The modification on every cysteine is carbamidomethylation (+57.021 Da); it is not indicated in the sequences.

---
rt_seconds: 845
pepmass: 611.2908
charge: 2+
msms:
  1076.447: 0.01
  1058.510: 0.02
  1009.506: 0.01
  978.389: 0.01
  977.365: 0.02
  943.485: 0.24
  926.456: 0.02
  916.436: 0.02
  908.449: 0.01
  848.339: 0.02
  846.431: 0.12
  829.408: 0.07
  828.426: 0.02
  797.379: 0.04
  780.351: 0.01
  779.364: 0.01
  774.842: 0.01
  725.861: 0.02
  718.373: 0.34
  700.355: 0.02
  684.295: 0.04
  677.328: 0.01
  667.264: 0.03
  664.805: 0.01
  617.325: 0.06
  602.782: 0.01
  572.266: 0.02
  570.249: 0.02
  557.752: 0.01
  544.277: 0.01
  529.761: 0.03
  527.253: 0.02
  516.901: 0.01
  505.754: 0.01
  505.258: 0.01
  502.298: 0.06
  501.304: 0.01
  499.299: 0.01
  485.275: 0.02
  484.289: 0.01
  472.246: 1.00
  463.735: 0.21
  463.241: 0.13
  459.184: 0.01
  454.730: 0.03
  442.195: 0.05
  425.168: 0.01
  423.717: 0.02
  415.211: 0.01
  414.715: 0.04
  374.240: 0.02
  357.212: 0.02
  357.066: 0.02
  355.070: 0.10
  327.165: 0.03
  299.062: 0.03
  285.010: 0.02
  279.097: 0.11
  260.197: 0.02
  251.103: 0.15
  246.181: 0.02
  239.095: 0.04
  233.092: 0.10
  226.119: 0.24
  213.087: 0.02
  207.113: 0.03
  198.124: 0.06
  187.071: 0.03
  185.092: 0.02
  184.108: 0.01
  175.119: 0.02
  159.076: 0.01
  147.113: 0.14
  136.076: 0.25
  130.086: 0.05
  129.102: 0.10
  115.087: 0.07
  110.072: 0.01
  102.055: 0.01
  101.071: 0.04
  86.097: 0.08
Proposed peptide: YDPQTDQNIK, 99%
Modified residues: none | Molecular formula: C52H80N14O20 | Monoisotopic mass: 1220.5673 Da | Error: -0.2 ppm | Cleavages seen: 9 of 9 | Protein's organism: Homo sapiens | Measured neutral mass: 1220.567 Da
Ions assigned: 86.097 (immonium L/I), 101.071 (immonium Q), 129.102 (y1-H2O), 130.086 (y1-NH3), 136.076 (immonium Y), 147.113 (y1), 185.092 (DP-CO internal), 198.124 (PQ-CO internal), 213.087 (DP internal), 226.119 (PQ internal), 251.103 (a2), 260.197 (y2), 279.097 (b2), 327.165 (PQT internal), 357.212 (y3-NH3), 374.240 (y3), 414.715 (y7-H2O++), 415.211 (y7-NH3++), 423.717 (y7++), 442.195 (DPQT internal), 459.184 (TDQN internal), 463.241 (y8-H2O++), 463.735 (y8-NH3++), 472.246 (y8++), 484.289 (y4-H2O), 485.275 (y4-NH3), 502.298 (y4), 529.761 (y9++), 570.249 (PQTDQ internal), 602.782 (precursor-NH3++), 617.325 (y5), 684.295 (PQTDQN internal), 700.355 (y6-H2O), 718.373 (y6), 828.426 (y7-H2O), 829.408 (y7-NH3), 846.431 (y7), 848.339 (b7), 926.456 (y8-NH3), 943.485 (y8), 1058.510 (y9)

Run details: Sample organism: Homo sapiens. Sample conditions: run type: fraction series; strain: Hep3B; material: cells; health: hepatocellular carcinoma; method: Q Exactive, data-dependent LC-MS/MS; fraction: fraction 16. Fragmentation type: HCD.